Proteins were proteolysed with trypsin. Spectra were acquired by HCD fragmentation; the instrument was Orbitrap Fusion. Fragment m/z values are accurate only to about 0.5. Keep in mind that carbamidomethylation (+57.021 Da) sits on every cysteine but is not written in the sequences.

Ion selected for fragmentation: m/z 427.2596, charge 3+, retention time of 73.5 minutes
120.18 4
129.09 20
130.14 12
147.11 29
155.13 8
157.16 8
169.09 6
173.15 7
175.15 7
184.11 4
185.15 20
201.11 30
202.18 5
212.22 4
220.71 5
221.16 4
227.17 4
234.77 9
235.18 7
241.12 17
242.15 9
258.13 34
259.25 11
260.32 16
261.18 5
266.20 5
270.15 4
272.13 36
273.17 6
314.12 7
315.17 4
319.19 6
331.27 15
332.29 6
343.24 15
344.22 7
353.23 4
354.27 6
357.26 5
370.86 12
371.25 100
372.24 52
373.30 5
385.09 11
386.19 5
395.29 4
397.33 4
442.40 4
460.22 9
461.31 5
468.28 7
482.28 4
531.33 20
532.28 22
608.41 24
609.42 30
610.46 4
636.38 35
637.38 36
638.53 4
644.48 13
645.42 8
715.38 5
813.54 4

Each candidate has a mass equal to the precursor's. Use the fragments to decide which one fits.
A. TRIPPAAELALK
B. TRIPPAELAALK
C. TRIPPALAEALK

Best fit: C

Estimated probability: 0.99
Ions assigned: 129.09 y1-H2O | 147.11 y1 | 234.77 b4²⁺ | 241.12 b2-NH3 | 258.13 b2 | 260.32 y2 | 266.20 y5²⁺ | 331.27 y3 | 343.24 a3 | 353.23 b3-H2O | 371.25 b3 | 460.22 y4 | 468.28 b4 | 531.33 y5 | 636.38 b6 | 644.48 y6 | 715.38 y7